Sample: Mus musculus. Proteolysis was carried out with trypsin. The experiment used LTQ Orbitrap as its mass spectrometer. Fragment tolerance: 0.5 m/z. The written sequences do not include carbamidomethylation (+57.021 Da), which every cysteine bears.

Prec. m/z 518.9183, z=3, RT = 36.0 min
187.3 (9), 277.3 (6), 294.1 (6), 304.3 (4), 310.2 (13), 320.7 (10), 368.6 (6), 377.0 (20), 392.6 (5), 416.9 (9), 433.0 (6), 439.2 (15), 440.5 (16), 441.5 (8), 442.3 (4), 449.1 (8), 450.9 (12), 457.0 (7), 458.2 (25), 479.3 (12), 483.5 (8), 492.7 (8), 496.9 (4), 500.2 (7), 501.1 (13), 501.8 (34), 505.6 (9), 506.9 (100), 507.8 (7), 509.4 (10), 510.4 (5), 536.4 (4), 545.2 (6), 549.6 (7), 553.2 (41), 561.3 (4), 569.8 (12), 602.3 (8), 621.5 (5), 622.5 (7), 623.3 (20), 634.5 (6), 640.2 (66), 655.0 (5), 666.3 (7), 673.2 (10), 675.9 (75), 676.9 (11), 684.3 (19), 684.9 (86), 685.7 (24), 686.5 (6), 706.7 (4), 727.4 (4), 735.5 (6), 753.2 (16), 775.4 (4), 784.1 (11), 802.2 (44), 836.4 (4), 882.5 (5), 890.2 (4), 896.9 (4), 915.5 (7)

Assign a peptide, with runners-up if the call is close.
SVTEQGAELSNEER[Label:13C(6)]
Certainty: very high

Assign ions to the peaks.
| m/z | ion |
|---|---|
| 684.9 | y12++ |
| 675.9 | y12-H2O++ |
| 640.2 | y5 |
| 802.2 | b8 |
| 553.2 | y4 |
| 501.8 | b10++ |
| 458.2 | b9++ |
| 377.0 | y6++ |
| 623.3 | b12++ or y5-NH3 |
| 753.2 | y6 |
| 439.2 | y3 |
| 310.2 | y2 |
| 569.8 | y10++ |
| 320.7 | y5++ |
| 673.2 | b7 |
| 505.6 | y9++ |
| 602.3 | b6 |
| 492.7 | b10-H2O++ |
| 915.5 | b9 |
| 634.5 | y11++ |
| 545.2 | b5 |
| 882.5 | y7 |

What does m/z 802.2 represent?
The peak at m/z 802.2 belongs to b8, i.e. the first 8 residues (SVTEQGAE), charge 1+.

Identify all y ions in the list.
y2, y3, y4, y5, y6, y7, y9, y10, y11 and y12.

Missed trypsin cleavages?
The peptide contains none.